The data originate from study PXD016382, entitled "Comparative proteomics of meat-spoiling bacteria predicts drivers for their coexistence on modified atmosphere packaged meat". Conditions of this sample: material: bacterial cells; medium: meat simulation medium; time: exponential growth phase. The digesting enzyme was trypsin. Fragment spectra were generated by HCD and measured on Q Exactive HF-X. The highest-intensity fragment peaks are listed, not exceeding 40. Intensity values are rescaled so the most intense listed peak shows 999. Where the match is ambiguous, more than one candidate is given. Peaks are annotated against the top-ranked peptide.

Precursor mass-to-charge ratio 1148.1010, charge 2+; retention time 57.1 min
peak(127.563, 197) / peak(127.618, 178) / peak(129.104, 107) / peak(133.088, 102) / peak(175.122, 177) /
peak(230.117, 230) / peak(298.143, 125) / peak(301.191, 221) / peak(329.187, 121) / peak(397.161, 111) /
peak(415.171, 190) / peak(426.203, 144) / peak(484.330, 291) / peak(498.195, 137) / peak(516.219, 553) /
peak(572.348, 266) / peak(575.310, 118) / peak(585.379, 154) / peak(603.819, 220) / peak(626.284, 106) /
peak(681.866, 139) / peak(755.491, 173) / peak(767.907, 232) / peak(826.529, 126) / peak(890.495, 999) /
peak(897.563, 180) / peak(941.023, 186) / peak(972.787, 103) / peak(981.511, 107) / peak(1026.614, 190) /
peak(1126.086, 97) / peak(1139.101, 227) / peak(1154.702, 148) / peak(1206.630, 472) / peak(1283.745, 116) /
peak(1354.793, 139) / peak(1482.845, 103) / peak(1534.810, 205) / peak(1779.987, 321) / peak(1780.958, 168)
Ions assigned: 175.122 is y1; 484.330 is y4; 585.379 is y5; 755.491 is y7; 826.529 is y8; 897.563 is y9; 1026.614 is y10; 1154.702 is y11; 1283.745 is y12; 1354.793 is y13; 1482.845 is y14; 1779.987 is y17; 890.495 is y17 2+; 941.023 is y18 2+; 415.171 is b4; 516.219 is b5; 397.161 is b4-H2O; 1139.101 is parent-H2O 2+; 298.143 is int(PAE); 329.187 is int(AEK); 426.203 is int(PAEQ); 626.284 is int(PAEQAE)
Shortlist: {"C[Pyro-carbamidomethyl]ASLTPAEQAEKEAAGLTPVIR": "70%"}